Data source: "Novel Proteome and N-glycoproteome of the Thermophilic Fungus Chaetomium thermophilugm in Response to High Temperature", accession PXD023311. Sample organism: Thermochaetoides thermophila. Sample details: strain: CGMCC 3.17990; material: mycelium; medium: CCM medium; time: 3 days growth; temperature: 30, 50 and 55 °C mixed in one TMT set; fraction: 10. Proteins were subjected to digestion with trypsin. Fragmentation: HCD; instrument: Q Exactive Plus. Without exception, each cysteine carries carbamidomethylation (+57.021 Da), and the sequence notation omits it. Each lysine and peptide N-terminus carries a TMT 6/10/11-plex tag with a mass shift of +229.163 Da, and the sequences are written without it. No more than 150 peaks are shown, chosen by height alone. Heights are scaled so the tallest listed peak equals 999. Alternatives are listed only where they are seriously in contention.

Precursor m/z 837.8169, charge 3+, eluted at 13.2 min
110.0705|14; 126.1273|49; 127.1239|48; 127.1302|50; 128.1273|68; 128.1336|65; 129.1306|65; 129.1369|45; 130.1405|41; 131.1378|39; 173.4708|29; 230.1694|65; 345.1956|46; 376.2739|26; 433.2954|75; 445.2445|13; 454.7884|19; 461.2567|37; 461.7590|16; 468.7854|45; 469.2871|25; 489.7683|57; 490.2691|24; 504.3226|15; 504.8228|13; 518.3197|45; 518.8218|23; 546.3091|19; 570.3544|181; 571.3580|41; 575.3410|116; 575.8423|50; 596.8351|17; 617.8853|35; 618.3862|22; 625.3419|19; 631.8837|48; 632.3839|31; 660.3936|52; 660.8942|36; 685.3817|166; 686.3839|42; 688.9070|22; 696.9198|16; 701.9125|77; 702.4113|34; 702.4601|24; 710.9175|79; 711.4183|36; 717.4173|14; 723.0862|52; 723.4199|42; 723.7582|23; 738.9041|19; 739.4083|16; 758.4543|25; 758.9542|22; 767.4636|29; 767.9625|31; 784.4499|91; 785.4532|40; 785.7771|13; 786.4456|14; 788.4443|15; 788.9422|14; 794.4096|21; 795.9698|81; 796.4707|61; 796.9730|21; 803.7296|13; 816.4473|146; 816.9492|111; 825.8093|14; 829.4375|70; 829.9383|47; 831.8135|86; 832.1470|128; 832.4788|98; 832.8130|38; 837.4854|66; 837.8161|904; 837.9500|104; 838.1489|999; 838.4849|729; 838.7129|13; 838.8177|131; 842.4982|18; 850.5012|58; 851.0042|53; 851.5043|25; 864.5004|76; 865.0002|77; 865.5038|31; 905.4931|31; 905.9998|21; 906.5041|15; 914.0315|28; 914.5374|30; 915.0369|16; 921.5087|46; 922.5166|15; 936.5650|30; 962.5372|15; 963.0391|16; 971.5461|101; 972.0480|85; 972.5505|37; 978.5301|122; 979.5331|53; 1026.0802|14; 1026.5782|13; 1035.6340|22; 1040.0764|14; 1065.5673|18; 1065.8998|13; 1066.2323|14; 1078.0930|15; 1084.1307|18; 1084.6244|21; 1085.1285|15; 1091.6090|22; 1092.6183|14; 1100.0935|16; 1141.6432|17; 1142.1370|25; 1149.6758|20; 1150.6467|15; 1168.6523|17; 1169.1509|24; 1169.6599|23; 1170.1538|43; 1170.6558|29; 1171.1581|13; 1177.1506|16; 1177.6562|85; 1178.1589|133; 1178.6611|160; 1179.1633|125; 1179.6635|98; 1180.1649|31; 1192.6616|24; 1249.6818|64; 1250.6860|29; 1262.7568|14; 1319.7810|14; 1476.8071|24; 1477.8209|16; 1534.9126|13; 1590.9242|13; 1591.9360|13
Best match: DKPHVNIGTIGHVDHGK
Reliability: 99%
Other contenders: none close
Modified residues: only the fixed ones
Precursor mass error: -1.5 ppm
Matched intensity: 78%
Protein: Elongation factor Tu (CTHT_0065730, G0SGB5)
Residues: 51-67
Measured neutral mass: 2510.429 Da
Order not fixed by the main ion series: P3-H4
Annotated peaks: 838.1489 = precursor+++ 13C; 837.8161 = precursor+++; 838.4849 = precursor+++ 13C2; 570.3544 = y3; 685.3817 = y4; 838.8177 = precursor+++ 13C3; 832.1470 = precursor-H2O+++ 13C; 978.5301 = y7; 575.3410 = b6++; 971.5461 = b14++; 832.4788 = precursor-H2O+++ 13C2; 784.4499 = y5; 831.8135 = precursor-H2O+++; 972.0480 = b14++ 13C; 795.9698 = b11++; 710.9175 = b9++; 701.9125 = b9-H2O++; 865.0002 = b12++ 13C; 864.5004 = b12++; 433.2954 = y2; 128.1273 = tag reporter; 129.1306 = tag reporter; 230.1694 = cleaved tag; 128.1336 = tag reporter; 1249.6818 = y10; 796.4707 = b11++ 13C; 489.7683 = y7++; 979.5331 = y7 13C; 723.0862 = y16+++; 660.3936 = b8++; 127.1302 = tag reporter; 575.8423 = b6++ 13C; 126.1273 = tag reporter; 631.8837 = b7++; 127.1239 = tag reporter; 345.1956 = b1; 921.5087 = y6; 518.3197 = b5++; 129.1369 = tag reporter; 468.7854 = b4++; 686.3839 = y4 13C; 723.4199 = y16+++ 13C; 130.1405 = tag reporter; 571.3580 = y3 13C; 785.4532 = y5 13C; 131.1378 = tag reporter; 832.8130 = precursor-H2O+++ 13C3; 972.5505 = b14++ 13C2; 461.2567 = y6++; 711.4183 = b9++ 13C; 660.8942 = b8++ 13C; 702.4113 = b9-H2O++ 13C; 905.4931 = y15++; 767.9625 = b10++ 13C; 632.3839 = b7++ 13C; 865.5038 = b12++ 13C2; 914.5374 = b13++ 13C; 936.5650 = b4; 767.4636 = b10++; 1250.6860 = y10 13C; 914.0315 = b13++; 376.2739 = y1; 758.4543 = b10-H2O++; 469.2871 = b4++ 13C; 1192.6616 = y9; 490.2691 = y7++ 13C; 702.4601 = b2; 1476.8071 = y12; 518.8218 = b5++ 13C; 723.7582 = y16+++ 13C2; 1091.6090 = y8; 758.9542 = b10-H2O++ 13C; 1035.6340 = b5; 1084.6244 = y16++ 13C; 905.9998 = y15++ 13C; 796.9730 = b11++ 13C2; 1149.6758 = b6; 546.3091 = y8++; 625.3419 = y10++; 738.9041 = y12++; 1084.1307 = y16++; 596.8351 = y9++; 1477.8209 = y12 13C; 461.7590 = y6++ 13C; 915.0369 = b13++ 13C2; 739.4083 = y12++ 13C; 963.0391 = b14-H2O++ 13C; 962.5372 = b14-H2O++; 788.4443 = y13++; 906.5041 = y15++ 13C2; 1085.1285 = y16++ 13C2; 922.5166 = y6 13C; 110.0705 = imm(H); 1092.6183 = y8 13C; 1262.7568 = b7; 788.9422 = y13++ 13C; 1319.7810 = b8; 1040.0764 = b15++; 1591.9360 = b11 13C; 1590.9242 = b11